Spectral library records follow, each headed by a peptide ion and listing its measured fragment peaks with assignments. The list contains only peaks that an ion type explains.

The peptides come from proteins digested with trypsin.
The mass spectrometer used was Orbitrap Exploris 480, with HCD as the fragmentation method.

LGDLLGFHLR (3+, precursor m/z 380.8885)
110.071 119 imm. H
120.081 137 imm. F
143.118 392 a2
171.113 174 b2
175.119 130 y1
201.123 205 DL-CO internal
229.118 95 DL internal
258.145 49 a3
286.139 420 b3
288.203 82 y2
315.179 52 y5++
371.721 80 y6++
425.261 130 y3
428.262 71 y7++
572.326 150 y4
629.351 999 y5
742.433 430 y6
Confidence: 99%

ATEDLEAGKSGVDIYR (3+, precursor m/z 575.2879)
102.055 278 imm. E
136.076 89 imm. Y
145.097 910 a2
155.081 314 b2-H2O
173.092 755 b2
175.119 265 y1
186.123 204 GK internal
201.123 140 DL-CO internal
203.102 175 TE-CO internal
229.118 145 DL internal
231.096 144 TE internal
243.132 105 LE internal
245.076 197 ED internal
284.123 184 b3-H2O
338.183 113 y2
346.123 162 TED internal
358.161 206 EDL internal
417.158 138 b4
451.265 285 y3
497.768 196 y9++
533.288 443 y10++
566.295 369 y4
588.803 219 y11-H2O++
597.808 452 y11++
654.351 372 y12++
711.864 714 y13++
722.383 324 y6
767.381 306 y14-H2O++
776.386 999 y14++
809.415 893 y7
826.910 244 y15++
937.509 122 y8
994.531 392 y9
1065.571 311 y10
1194.605 111 y11
Confidence: 99%

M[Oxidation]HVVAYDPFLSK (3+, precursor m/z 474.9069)
104.053 309 imm. M
110.071 148 imm. H
120.081 492 imm. F
129.102 289 y1-H2O
130.086 62 y1-NH3
136.075 999 imm. Y
147.113 117 y1
201.124 57 LS internal
217.135 105 PF-CO internal
234.144 140 y2
237.134 58 HV internal
245.128 158 PF internal
279.098 134 YD internal
285.101 162 b2
296.180 140 y5++
347.228 144 y3
358.214 68 PFL internal
384.169 230 b3
462.228 303 y8-NH3++
483.237 243 b4
494.296 102 y4
554.275 446 b5
591.352 499 y5
689.342 83 y6-NH3
706.379 95 y6
717.341 79 b6
Confidence: 99%

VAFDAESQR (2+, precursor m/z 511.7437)
101.071 80 imm. Q
102.055 132 imm. E
120.081 710 imm. F
143.118 756 a2
171.113 578 b2
175.119 457 y1
334.137 68 AFD internal
390.208 207 y3
426.694 87 y7++
519.251 241 y4
590.289 592 y5
705.315 747 y6
852.385 999 y7
Confidence: 90%

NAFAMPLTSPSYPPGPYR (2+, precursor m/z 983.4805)
120.081 220 imm. F
158.092 68 a2
175.118 89 y1
186.087 116 b2
187.143 39 LT-CO internal
215.139 48 LT internal
219.114 45 AF internal
305.160 44 a3
312.192 39 PLT internal
333.155 399 b3
387.166 59 b4-NH3
404.192 506 b4
507.236 48 a5
518.204 25 b5-NH3
535.229 86 b5
589.310 40 y5
686.362 339 y6
716.366 53 y13++
1033.509 240 y9
1120.537 183 y10
1221.597 130 y11
1414.682 25 y13-NH3
1431.726 999 y13
1562.772 114 y14
1633.783 72 y15
1634.789 100 y15 iso1
Confidence: 99%

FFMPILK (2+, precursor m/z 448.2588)
104.053 28 imm. M
120.081 999 imm. F
129.102 37 y1-H2O
130.086 23 y1-NH3
147.113 66 y1
183.149 51 PI-CO internal
211.144 63 PI internal
242.186 12 y2-H2O
251.121 14 FM-CO internal
260.196 106 y2
267.149 348 a2
279.117 13 FM internal
295.143 119 b2
324.228 51 PIL internal
342.185 66 MPI internal
373.280 19 y3
376.166 12 FMP internal
455.266 36 MPIL internal
470.333 215 y4
489.253 15 FMPI internal
601.374 285 y5
748.442 161 y6
Confidence: 99%